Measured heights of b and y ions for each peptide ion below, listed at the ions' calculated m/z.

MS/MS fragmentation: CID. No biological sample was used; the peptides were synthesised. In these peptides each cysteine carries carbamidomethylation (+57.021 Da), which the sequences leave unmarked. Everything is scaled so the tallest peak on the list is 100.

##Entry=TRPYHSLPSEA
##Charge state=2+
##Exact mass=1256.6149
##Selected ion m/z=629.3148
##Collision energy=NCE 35
m/z (Th)|I|Ion
219.0975|1|y2+
258.1561|3|b2+
306.1296|2|y3+
328.1692|3|b5++
370.6823|2|y7++
371.6852|2|b6++
403.1823|59|y4+
428.2272|7|b7++
452.2140|2|y8++
476.7536|2|b8++
500.7404|2|y9++
516.2664|6|y5+
518.2722|4|b4+
520.2696|7|b9++
578.7909|2|y10++
584.7909|46|b10++
603.2985|8|y6+
655.3311|13|b5+
740.3574|3|y7+
742.3631|7|b6+
855.4471|100|b7+
1000.4734|9|y9+

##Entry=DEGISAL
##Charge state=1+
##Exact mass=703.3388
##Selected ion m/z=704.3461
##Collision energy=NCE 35
m/z (Th)|I|Ion
245.0768|9|b2+
290.1711|2|y3+
302.0983|27|b3+
403.2551|3|y4+
415.1823|40|b4+
460.2766|9|y5+
502.2144|28|b5+
573.2515|100|b6+
589.3192|3|y6+

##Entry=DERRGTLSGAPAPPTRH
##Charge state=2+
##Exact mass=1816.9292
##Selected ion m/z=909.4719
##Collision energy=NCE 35
m/z (Th)|I|Ion
557.2791|1|b4+
607.3311|2|y5+
614.3005|1|b5+
709.3866|5|y14++
753.8866|4|b15++
775.4210|2|y7+
787.4371|24|y15++
831.9371|100|b16++
846.4581|4|y8+
851.9584|65|y16++
972.4857|1|b9+
1211.6127|1|b12+
1261.6648|4|y13+
1417.7659|1|y14+

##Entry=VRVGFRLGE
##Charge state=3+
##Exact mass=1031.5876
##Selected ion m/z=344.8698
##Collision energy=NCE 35
m/z (Th)|I|Ion
128.5920|1|b2++
148.0604|13|y1+
205.0819|13|y2+
206.6370|5|b4++
237.6372|1|y4++
256.1768|10|b2+
280.1712|9|b5++
311.1714|6|y5++
318.1660|17|y3+
355.2452|4|b3+
358.2217|72|b6++
389.2163|10|y7++
412.2667|10|b4+
414.7638|57|b7++
443.2745|100|b8++
467.2669|13|y8++
474.2671|16|y4+
559.3351|1|b5+
621.3355|6|y5+
678.3569|1|y6+

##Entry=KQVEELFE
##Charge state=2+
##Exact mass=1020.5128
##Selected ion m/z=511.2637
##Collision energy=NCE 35
m/z (Th)|I|Ion
148.0604|12|y1+
257.1608|2|b2+
295.1288|53|y2+
356.2292|15|b3+
364.2029|5|b6++
408.2129|14|y3+
437.7371|31|b7++
485.2718|16|b4+
537.2555|11|y4+
614.3144|20|b5+
666.2981|13|y5+
727.3985|72|b6+
765.3665|5|y6+
874.4669|100|b7+

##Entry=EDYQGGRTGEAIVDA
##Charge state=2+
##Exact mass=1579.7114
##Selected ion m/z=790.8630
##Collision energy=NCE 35
m/z (Th)|I|Ion
304.1503|10|y3+
408.1401|3|b3+
417.2344|6|y4+
454.1989|2|b8++
466.2458|2|y9++
482.7096|2|b9++
488.2715|6|y5+
536.1987|5|b4+
547.2309|3|b10++
582.7495|37|b11++
587.2966|4|y12++
593.2202|3|b5+
617.3141|7|y6+
639.2914|71|b12++
650.2416|2|b6+
668.8282|18|y13++
674.3356|16|y7+
688.8257|92|b13++
726.3417|16|y14++
746.3392|100|b14++
775.3832|16|y8+
806.3428|13|b7+
907.3904|11|b8+
931.4843|6|y9+
964.4119|6|b9+
988.5058|5|y10+
1045.5272|19|y11+
1093.4545|19|b10+
1164.4916|23|b11+
1173.5858|4|y12+
1277.5757|55|b12+
1376.6440|4|b13+

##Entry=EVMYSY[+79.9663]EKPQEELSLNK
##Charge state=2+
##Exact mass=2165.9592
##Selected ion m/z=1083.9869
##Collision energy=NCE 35
m/z (Th)|I|Ion
374.2398|4|y3+
461.2718|13|y4+
523.2221|2|b4+
574.3559|11|y5+
593.3273|2|y10++
610.2542|1|b5+
703.3985|10|y6+
779.3635|6|y12++
797.3126|2|b12++
822.8795|17|y13++
832.4411|6|y7+
853.2838|3|b6+
897.3706|1|b14++
904.4111|36|y14++
960.4996|2|y8+
969.9314|36|y15++
982.3264|7|b7+
1010.9341|3|b16++
1019.4656|8|y16++
1057.5524|100|y9+
1110.4214|5|b8+
1185.6473|28|y10+
1314.6899|10|y11+
1335.5327|1|b10+
1464.5753|3|b11+
1557.7196|6|y12+
1593.6179|3|b12+
1644.7517|10|y13+
1706.7019|5|b13+
1793.7340|2|b14+
1807.8149|2|y14+
1906.8180|3|b15+

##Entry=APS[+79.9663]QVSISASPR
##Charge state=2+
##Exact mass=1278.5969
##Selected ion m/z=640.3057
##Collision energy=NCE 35
m/z (Th)|I|Ion
272.1717|19|y2+
336.0955|3|b3+
359.2037|25|y3+
408.7323|2|y8++
430.2408|15|y4+
464.1541|9|b4+
472.7616|3|y9++
517.2729|100|y5+
556.2608|15|y10++
563.2225|30|b5+
604.7872|29|y11++
630.3569|23|y6+
650.2545|1|b6+
717.3890|98|y7+
763.3386|7|b7+
816.4574|22|y8+
850.3706|2|b8+
921.4077|4|b9+
944.5160|9|y9+
1008.4398|7|b10+
1105.4926|1|b11+
1111.5143|6|y10+

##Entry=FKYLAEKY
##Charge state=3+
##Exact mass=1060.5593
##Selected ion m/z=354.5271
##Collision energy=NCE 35
m/z (Th)|I|Ion
182.0812|10|y1+
255.6316|44|y4++
276.1707|21|b2+
276.6627|15|b4++
310.1761|10|y2+
312.1812|40|b5++
376.7025|8|b6++
393.7053|15|y6++
439.2187|100|y3+
440.7500|4|b7++
457.7527|46|y7++
510.2558|90|y4+
552.3181|15|b4+
623.3552|4|b5+

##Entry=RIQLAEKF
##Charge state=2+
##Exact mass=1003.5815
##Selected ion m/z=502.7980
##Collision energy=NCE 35
m/z (Th)|I|Ion
166.0863|38|y1+
270.1924|2|b2+
291.6897|1|b5++
294.1812|12|y2+
356.2110|2|b6++
368.2054|2|y6++
398.2510|13|b3+
420.2585|25|b7++
423.2238|4|y3+
424.7475|3|y7++
494.2609|73|y4+
511.3351|11|b4+
582.3722|34|b5+
607.3450|2|y5+
711.4148|88|b6+
839.5098|100|b7+

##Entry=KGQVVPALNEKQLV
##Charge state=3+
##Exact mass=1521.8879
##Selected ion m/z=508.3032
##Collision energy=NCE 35
m/z (Th)|I|Ion
231.1703|2|y2+
340.7081|1|b7++
359.2289|2|y3+
365.7083|5|y6++
397.2502|5|b8++
413.2507|3|b4+
422.2504|4|y7++
454.2716|6|b9++
457.7689|4|y8++
487.3239|6|y4+
512.3191|1|b5+
518.7929|2|b10++
582.8404|3|b11++
605.3637|2|y11++
616.3665|4|y5+
646.8697|14|b12++
669.3930|1|y12++
680.4090|5|b7+
703.4117|100|b13++
730.4094|5|y6+
793.4930|3|b8+